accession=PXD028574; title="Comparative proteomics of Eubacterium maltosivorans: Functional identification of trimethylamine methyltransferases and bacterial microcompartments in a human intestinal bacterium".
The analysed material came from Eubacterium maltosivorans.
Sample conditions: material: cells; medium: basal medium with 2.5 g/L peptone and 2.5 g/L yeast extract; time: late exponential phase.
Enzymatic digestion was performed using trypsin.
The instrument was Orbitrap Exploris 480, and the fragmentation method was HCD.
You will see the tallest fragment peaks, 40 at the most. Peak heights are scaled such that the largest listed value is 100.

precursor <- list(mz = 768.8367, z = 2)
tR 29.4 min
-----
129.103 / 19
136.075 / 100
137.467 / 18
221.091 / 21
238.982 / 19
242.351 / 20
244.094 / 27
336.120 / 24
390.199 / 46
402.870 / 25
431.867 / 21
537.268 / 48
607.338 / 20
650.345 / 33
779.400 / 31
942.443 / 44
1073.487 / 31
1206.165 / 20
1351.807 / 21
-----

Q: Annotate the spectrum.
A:
- 129.103: y1-H2O
- 136.075: immonium Y
- 221.091: b2
- 244.094: int(DQ)
- 336.120: b3
- 390.199: y3
- 537.268: y4
- 650.345: y5
- 779.400: y6
- 942.443: y7
- 1073.487: y8

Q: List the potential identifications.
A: YGDQMYEIFNEK, 99%

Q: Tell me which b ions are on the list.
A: b2 and b3.

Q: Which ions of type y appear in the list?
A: y3, y4, y5, y6, y7 and y8.